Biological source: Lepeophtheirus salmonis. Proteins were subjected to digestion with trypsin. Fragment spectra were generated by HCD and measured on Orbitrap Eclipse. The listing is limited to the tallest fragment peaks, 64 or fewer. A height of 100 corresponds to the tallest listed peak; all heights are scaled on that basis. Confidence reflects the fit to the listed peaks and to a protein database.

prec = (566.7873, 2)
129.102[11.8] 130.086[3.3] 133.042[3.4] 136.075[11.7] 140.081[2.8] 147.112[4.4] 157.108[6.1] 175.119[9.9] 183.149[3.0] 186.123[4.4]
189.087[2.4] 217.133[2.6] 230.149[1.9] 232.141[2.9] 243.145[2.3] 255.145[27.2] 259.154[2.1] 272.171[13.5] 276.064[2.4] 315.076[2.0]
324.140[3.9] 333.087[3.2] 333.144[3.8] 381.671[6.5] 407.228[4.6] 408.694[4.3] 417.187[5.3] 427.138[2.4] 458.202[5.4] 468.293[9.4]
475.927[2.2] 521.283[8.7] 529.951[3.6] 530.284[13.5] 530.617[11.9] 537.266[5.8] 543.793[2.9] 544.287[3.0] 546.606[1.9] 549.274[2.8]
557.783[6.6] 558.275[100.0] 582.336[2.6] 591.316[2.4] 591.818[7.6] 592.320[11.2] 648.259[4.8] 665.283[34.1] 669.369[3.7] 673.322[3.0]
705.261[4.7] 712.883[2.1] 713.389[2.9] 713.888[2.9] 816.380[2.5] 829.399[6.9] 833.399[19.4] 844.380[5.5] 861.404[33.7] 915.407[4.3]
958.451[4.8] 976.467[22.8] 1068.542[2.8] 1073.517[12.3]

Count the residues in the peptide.
A total of 9 residues.

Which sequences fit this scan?
* RFC(+57.02)SNPVPR (0.99)

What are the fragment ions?
prec-NH3²⁺ 558.28 | b5 665.28 | b7 861.40 | y2-NH3 255.15 | y8 976.47 | y2 272.17 | y1 175.12 | y4 468.29 | y7 829.40 | prec-H2O²⁺ 557.78 | b6²⁺ 381.67 | y1-H2O 157.11 | b7-NH3 844.38 | b5-NH3 648.26 | b8 958.45 | b5-H2O²⁺ 324.14 | b5²⁺ 333.14 | y6 669.37 | immonium C(cam) 133.04 | y5 582.34